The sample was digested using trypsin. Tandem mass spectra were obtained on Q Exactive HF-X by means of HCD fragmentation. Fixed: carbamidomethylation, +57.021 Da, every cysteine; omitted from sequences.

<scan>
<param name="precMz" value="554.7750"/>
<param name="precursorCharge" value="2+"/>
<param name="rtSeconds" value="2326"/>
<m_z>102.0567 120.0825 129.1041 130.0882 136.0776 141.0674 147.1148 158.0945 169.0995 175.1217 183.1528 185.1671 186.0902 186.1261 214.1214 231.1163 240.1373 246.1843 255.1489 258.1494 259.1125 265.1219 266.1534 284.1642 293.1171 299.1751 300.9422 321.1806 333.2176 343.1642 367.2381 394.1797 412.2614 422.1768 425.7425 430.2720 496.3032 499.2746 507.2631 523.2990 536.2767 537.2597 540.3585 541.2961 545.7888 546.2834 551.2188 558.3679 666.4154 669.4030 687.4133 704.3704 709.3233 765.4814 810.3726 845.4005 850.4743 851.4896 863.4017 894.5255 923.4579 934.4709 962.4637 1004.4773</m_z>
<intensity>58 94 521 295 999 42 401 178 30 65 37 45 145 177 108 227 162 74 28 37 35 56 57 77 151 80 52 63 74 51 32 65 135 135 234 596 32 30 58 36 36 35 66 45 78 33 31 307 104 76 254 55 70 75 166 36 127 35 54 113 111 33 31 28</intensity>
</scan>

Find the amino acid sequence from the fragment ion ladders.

The precursor's neutral mass is 1107.535 Da, given m/z 554.7750 and charge 2+.

The y ions, taken from the C-terminus, build up from water plus a proton (19.018):
y1 147.1148: +128.0970 = K
y3 321.1806: +174.0658 = possibly S + S
y4 507.2631: +186.0825 = W
y6 709.3233: +202.0602 = maybe A + M, or D + S; order not shown
y7 810.3726: +101.0493 = T
y8 923.4579: +113.0853 = L/I
Subtracting the last y ion from MH+: 185.08 = maybe A + N, or G + Q; order not shown

b ladder from the N-terminus, baseline proton = 1.007:
b2 186.0902: +185.0829 = maybe A + N, or G + Q; order not shown
b3 299.1751: +113.0849 = L/I

The steps fix <185.0829>LT<202.0602>W<174.0658>K, where a mass stands for residues that they leave open. Each L may be isoleucine.

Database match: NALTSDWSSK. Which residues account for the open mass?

- NA: calculated 185.080, observed 185.0829
- SD: calculated 202.059, observed 202.0602
- SS: calculated 174.064, observed 174.0658
Calculated mass 1107.520 Da; observed 1107.535 Da.

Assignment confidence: 0.99
Fragment assignments:
  129.1041 y1-H2O
  130.0882 y1-NH3
  147.1148 y1
  158.0945 a2
  186.0902 b2
  299.1751 b3
  321.1806 y3
  507.2631 y4
  709.3233 y6
  810.3726 y7
  923.4579 y8
Apparently also in the isolation window: NVEVGIAHIR (2+, m/z 554.33): y1 175.1217, b2 214.1214, b3 343.1642, y4 496.3032, y6 666.4154, y7 765.4814, y8 894.5255